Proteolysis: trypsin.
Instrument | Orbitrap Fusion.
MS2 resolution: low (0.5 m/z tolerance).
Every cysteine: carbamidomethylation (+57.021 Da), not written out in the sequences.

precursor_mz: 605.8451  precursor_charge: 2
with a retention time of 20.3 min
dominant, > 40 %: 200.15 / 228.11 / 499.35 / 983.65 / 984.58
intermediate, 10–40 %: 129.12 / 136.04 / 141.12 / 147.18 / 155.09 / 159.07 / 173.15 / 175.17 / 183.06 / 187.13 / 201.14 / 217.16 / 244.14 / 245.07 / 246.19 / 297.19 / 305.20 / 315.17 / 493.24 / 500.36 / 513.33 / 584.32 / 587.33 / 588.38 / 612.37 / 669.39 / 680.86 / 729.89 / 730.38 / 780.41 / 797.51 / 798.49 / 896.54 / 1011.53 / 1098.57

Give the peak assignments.
m/z 129.12: y1-H2O
m/z 147.18: y1
m/z 200.15: a2
m/z 228.11: b2
m/z 244.14: y2
m/z 297.19: b3-H2O or y3-H2O
m/z 315.17: y3 or b3
m/z 499.35: y5
m/z 500.36: y5 iso1
m/z 612.37: y6
m/z 669.39: y7
m/z 780.41: y8-NH3
m/z 797.51: y8
m/z 798.49: y8 iso1
m/z 896.54: y9 or b9
m/z 983.65: y10
m/z 984.58: y10 iso1

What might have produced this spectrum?
NISVQGLPSAPK [99%]

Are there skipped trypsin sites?
No site was missed.

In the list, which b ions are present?
b2.

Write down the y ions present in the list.
y1, y2, y5, y6, y7, y8 and y10.

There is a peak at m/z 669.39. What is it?
m/z 669.39 is identified as y7, representing the last 7 residues (GLPSAPK), charge 1+.